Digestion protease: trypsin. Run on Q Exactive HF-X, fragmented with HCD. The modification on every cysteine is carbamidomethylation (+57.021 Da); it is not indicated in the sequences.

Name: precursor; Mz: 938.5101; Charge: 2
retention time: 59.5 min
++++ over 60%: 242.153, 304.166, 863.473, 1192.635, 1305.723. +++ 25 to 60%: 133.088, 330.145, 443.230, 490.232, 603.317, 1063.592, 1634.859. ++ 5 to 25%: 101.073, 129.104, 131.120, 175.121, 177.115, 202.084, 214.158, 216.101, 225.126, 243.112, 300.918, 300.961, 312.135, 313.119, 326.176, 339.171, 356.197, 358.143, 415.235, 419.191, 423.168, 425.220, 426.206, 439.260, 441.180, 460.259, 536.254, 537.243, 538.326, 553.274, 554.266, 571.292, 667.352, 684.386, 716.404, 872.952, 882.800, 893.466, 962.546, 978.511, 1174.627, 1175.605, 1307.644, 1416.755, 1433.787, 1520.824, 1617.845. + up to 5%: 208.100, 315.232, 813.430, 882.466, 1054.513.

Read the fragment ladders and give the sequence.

Neutral precursor mass: 1875.006 Da, from m/z 938.5101 at charge 2+.

y ions read from the C-terminal end; the starting point is water plus a proton (19.018):
y1 175.121: +156.103 = R
y2 304.166: +129.045 = E
y3 419.191: +115.025 = D
y4 490.232: +71.041 = A
y5 603.317: +113.085 = L/I
y6 716.404: +113.087 = L/I
y7 863.473: +147.069 = F
y8 962.546: +99.073 = V
y9 1063.592: +101.046 = T
y10 1192.635: +129.043 = E
y11 1305.723: +113.088 = L/I
y12 1433.787: +128.064 = Q
y13 1520.824: +87.037 = S
y14 1634.859: +114.035 = N
Gap between the last y ion and the whole peptide (MH+): 241.15 = a gap that could be L/I + Q

Take a proton (1.007) as the start and read the b series from the N-terminus:
b2 242.153: +241.146 = a gap that could be L/I + Q
b3 356.197: +114.044 = N
b4 443.230: +87.033 = S
b5 571.292: +128.062 = Q

From these steps alone: [gap 241.146]NSQLETVFLLADER. Each L may be isoleucine.

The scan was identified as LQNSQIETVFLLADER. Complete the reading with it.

Gap 241.146 -> LQ (241.143)
Whole peptide: calculated 1874.974 Da, measured 1875.006.

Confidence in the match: almost certain
What each peak is: y1+ 175.121 | y2+ 304.166 | y3+ 419.191 | y4+ 490.232 | y5+ 603.317 | y6+ 716.404 | y7+ 863.473 | y8+ 962.546 | y9+ 1063.592 | y10+ 1192.635 | y11+ 1305.723 | y12+ 1433.787 | y13+ 1520.824 | y14+ 1634.859 | b2+ 242.153 | b3+ 356.197 | b4+ 443.230 | b5+ 571.292 | y10-H2O+ 1174.627 | y10-NH3+ 1175.605 | y12-NH3+ 1416.755 | y14-NH3+ 1617.845 | y15-H2O++ 872.952 | b2-NH3+ 225.126 | b3-NH3+ 339.171 | b4-H2O+ 425.220 | b4-NH3+ 426.206 | b5-NH3+ 554.266 | b6-NH3+ 667.352 | a2+ 214.158 | a4+ 415.235 | NS internal 202.084 | SQ internal 216.101 | QN internal 243.112 | QNS-H2O internal 312.135 | QNS internal 330.145 | imm Q 101.073